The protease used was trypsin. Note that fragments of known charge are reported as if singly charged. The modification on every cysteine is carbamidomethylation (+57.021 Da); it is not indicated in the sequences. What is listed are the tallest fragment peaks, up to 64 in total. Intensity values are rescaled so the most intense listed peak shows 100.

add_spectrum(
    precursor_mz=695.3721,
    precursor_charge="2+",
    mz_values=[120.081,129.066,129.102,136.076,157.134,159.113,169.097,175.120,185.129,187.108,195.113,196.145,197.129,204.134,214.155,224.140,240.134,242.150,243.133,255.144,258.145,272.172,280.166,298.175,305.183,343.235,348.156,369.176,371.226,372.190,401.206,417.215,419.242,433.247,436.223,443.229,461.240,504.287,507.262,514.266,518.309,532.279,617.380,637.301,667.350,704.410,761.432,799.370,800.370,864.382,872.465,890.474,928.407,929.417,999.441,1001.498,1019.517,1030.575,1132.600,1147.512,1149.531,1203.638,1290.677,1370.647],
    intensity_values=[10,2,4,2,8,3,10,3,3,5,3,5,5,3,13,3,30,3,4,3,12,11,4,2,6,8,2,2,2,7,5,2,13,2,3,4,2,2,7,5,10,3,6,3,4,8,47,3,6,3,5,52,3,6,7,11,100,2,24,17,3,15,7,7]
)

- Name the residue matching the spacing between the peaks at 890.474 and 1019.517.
  That is a gap of 129.043, so it matches glutamate (E) (residue mass 129.043).

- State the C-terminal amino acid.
  Arginine [R].

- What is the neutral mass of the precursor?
  Using (m/z − 1.00728) × 2, the mass is 1388.730 Da.

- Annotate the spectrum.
  1019.52 = y9 | 890.47 = y8 | 761.43 = y7 | 240.13 = b3-H2O | 1132.60 = y10 | 1203.64 = y11 | 419.24 = y3 | 258.15 = b3 | 1001.50 = y9-H2O | 272.17 = y2 | 169.10 = b2-H2O | 518.31 = y4 | 120.08 = immonium F | 704.41 = y6 | 343.24 = a4 | 157.13 = int AI-CO | 1290.68 = y12 | 617.38 = y5 | 401.21 = int SAIE | 187.11 = b2 | 872.47 = y8-H2O | 243.13 = int IE | 159.11 = a2 | 175.12 = y1 | 185.13 = int AI | 255.14 = y2-NH3 | 433.25 = int SVVF | 371.23 = b4

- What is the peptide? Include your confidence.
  {"VSAIEEGSVVFPR": "very strong"}

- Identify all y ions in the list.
  y1, y2, y3, y4, y5, y6, y7, y8, y9, y10, y11 and y12.

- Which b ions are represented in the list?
  b2, b3 and b4.

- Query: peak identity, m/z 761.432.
  The peak at m/z 761.432 is assigned to y7, which represents the last 7 residues (GSVVFPR), charge 1+.